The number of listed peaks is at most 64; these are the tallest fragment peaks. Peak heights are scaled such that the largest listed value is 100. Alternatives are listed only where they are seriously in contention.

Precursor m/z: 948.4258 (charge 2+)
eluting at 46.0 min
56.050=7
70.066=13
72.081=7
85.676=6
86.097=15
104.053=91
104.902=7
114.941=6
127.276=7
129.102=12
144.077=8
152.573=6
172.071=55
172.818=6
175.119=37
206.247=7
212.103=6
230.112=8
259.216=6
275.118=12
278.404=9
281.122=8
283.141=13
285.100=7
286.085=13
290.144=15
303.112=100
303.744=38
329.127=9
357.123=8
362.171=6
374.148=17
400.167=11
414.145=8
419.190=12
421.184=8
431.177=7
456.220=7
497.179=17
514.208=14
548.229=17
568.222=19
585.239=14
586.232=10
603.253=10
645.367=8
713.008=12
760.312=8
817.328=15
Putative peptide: NGMAGTAVTLYGPDEEDR (very high)
Molecular formula: C78H122N22O31S; Error: +0.2 ppm; Bond coverage: 10 of 17; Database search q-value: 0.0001; Species: Fructobacillus tropaeoli; Precursor neutral mass: 1894.837 Da; Order not fixed by the main ion series: N1-G2, G5-A7, V8-Y11, P13-D14
Explained peaks:
70.066,imm. P
72.081,imm. V
86.097,imm. L/I
104.053,imm. M
144.077,a2
172.071,b2
175.119,y1
212.103,AGT-H2O internal
230.112,AGT internal
275.118,a3
285.100,b3-H2O
286.085,b3-NH3
290.144,y2
303.112,b3
357.123,b4-NH3
374.148,b4
414.145,b5-NH3
419.190,y3
514.208,b6-H2O
548.229,y4
585.239,b7-H2O
586.232,b7-NH3
603.253,b7
760.312,y6
817.328,y7

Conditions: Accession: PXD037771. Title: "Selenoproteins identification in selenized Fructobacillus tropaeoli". The sample was prepared from Fructobacillus tropaeoli. Recorded for this sample: strain: CRL 2034; material: cell-free extract; medium: MRSf; time: 24 h growth; extract: size-exclusion chromatography selenium peak fraction, trypsin digest. Proteins were proteolysed with trypsin. Instrument used: Q Exactive HF. Fragmentation used: HCD.